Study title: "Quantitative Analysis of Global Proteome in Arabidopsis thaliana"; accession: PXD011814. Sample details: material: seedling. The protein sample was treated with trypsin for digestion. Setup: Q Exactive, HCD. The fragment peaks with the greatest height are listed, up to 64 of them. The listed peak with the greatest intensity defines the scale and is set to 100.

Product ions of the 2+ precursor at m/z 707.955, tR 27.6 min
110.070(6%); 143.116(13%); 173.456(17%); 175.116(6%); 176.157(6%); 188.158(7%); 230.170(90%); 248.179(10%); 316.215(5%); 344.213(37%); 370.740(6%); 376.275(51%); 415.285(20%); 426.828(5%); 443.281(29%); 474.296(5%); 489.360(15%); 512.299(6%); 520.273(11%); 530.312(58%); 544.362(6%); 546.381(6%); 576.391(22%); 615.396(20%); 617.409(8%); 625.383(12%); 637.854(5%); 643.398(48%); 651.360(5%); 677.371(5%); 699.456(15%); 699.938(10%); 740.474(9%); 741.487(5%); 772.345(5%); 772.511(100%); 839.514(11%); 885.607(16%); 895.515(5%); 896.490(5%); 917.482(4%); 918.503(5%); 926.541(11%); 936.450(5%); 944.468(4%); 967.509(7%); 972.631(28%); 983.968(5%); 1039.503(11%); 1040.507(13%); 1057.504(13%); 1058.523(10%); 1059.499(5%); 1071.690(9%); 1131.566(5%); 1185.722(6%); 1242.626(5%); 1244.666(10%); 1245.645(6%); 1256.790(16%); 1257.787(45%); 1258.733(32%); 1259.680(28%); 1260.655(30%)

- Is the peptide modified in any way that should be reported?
  Yes, as follows: a TMT 6/10/11-plex tag on the N-terminus and a TMT 6/10/11-plex tag on K9.

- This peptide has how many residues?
  It contains 9 residues.

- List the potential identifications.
  [TMT6plex]-NVSLPVSLK[TMT6plex] (confidence 0.99)

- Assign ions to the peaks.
  376.28 -> y1 +K[TMT6plex], 489.36 -> y2 +L, 576.39 -> y3 +S, 772.51 -> y5 +PV, 972.63 -> y7 +SL, 1071.69 -> y8 +V, 344.21 -> b1 +[TMT6plex]-N, 443.28 -> b2 +V, 530.31 -> b3 +S, 643.40 -> b4 +L, 839.51 -> b6 +PV, 926.54 -> b7 +S, 512.30 -> b3-H2O, 625.38 -> b4-H2O, 316.22 -> a1, 415.29 -> a2, 230.17 -> intact tag

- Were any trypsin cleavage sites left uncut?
  No.

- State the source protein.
  Probable galactinol--sucrose galactosyltransferase 6 (RFS6, Q8RX87), residues 633 to 641; the same sequence is also encoded elsewhere (other genes: 5).